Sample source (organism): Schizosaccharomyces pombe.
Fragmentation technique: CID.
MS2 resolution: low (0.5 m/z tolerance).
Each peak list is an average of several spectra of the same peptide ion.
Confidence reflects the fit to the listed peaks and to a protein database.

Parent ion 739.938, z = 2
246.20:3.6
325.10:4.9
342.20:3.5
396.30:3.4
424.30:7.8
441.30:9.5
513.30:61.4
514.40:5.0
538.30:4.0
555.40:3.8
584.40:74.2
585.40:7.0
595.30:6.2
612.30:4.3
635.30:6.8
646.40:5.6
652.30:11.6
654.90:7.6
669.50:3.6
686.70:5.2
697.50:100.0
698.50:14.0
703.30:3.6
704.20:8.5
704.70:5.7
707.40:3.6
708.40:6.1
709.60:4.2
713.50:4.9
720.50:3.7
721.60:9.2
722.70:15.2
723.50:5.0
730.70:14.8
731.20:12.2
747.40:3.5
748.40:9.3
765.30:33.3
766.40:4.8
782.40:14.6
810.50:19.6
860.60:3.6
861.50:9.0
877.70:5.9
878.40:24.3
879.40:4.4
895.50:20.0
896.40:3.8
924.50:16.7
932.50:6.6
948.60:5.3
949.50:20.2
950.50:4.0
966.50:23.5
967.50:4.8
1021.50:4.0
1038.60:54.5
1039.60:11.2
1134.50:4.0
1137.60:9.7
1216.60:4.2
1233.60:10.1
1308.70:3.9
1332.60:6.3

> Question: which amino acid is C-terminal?
The residue is lysine (K).

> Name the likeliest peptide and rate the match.
AVGNVNNIIAPAVVK (confident)

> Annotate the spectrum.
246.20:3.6 y2
325.10:4.9 b4-NH3
342.20:3.5 b4
396.30:3.4 n/a
424.30:7.8 b5-NH3
441.30:9.5 b5
513.30:61.4 y5
514.40:5.0 y5 isotope
538.30:4.0 b6-NH3
555.40:3.8 b6
584.40:74.2 y6
585.40:7.0 y6 isotope
595.30:6.2 n/a
612.30:4.3 n/a
635.30:6.8 n/a
646.40:5.6 n/a
652.30:11.6 b7-NH3
654.90:7.6 y13²⁺
669.50:3.6 n/a
686.70:5.2 n/a
697.50:100.0 y7
698.50:14.0 y7 isotope
703.30:3.6 n/a
704.20:8.5 n/a
704.70:5.7 n/a
707.40:3.6 n/a
708.40:6.1 n/a
709.60:4.2 n/a
713.50:4.9 n/a
720.50:3.7 n/a
721.60:9.2 n/a
722.70:15.2 n/a
723.50:5.0 n/a
730.70:14.8 precursor-H2O²⁺
731.20:12.2 n/a
747.40:3.5 n/a
748.40:9.3 n/a
765.30:33.3 b8-NH3
766.40:4.8 b8-NH3 isotope
782.40:14.6 b8
810.50:19.6 y8
860.60:3.6 n/a
861.50:9.0 n/a
877.70:5.9 n/a
878.40:24.3 b9-NH3
879.40:4.4 b9-NH3 isotope
895.50:20.0 b9
896.40:3.8 b9 isotope
924.50:16.7 y9
932.50:6.6 n/a
948.60:5.3 b10-H2O
949.50:20.2 b10-NH3
950.50:4.0 b10-NH3 isotope
966.50:23.5 b10
967.50:4.8 b10 isotope
1021.50:4.0 y10-NH3
1038.60:54.5 y10
1039.60:11.2 y10 isotope
1134.50:4.0 b12
1137.60:9.7 y11
1216.60:4.2 b13-NH3
1233.60:10.1 b13
1308.70:3.9 y13
1332.60:6.3 b14

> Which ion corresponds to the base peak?
m/z 697.50 = y7; the last 7 residues (IAPAVVK), charge 1+.

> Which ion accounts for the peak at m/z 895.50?
Peak m/z 895.50 -> b9: the first 9 residues (AVGNVNNII), charge 1+.

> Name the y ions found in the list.
y2, y5, y6, y7, y8, y9, y10, y11 and y13.